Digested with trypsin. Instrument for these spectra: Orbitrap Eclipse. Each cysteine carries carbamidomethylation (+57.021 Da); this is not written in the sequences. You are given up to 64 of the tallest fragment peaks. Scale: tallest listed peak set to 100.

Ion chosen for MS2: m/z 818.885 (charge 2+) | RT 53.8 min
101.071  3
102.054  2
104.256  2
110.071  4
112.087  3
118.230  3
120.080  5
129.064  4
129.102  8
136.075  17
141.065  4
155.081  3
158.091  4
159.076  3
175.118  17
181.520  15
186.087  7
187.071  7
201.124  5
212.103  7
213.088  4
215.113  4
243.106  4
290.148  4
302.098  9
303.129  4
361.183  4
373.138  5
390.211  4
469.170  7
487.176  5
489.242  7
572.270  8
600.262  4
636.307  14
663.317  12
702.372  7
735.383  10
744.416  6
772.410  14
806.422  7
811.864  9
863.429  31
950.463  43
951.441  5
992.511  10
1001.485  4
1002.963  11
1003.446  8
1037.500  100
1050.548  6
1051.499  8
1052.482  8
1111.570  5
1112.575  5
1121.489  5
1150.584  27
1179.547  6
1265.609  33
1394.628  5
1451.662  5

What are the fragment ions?
1037.500 (y10), 950.463 (y9), 1265.609 (y12), 863.429 (y8), 1150.584 (y11), 175.118 (y1), 636.307 (y5), 735.383 (y6), 302.098 (internal-GED), 572.270 (a7), 187.071 (internal-GE), 806.422 (y7), 186.087 (b3), 489.242 (y4), 469.170 (b6-H2O), 487.176 (b6), 120.080 (Imm-F), 1451.662 (y14), 201.124 (internal-IS), 1394.628 (y13), 290.148 (y2), 600.262 (b7), 215.113 (a4), 303.129 (internal-SSGA), 243.106 (b4), 158.091 (a3), 129.064 (internal-GA), 361.183 (y3), 159.076 (internal-GE-CO), 112.087 (Imm-R-NH3), 101.071 (Imm-Q), 102.054 (Imm-E)

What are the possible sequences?
#1 GGAGEDISSGAVFQADR	0.99

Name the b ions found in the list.
b3, b4, b6 and b7.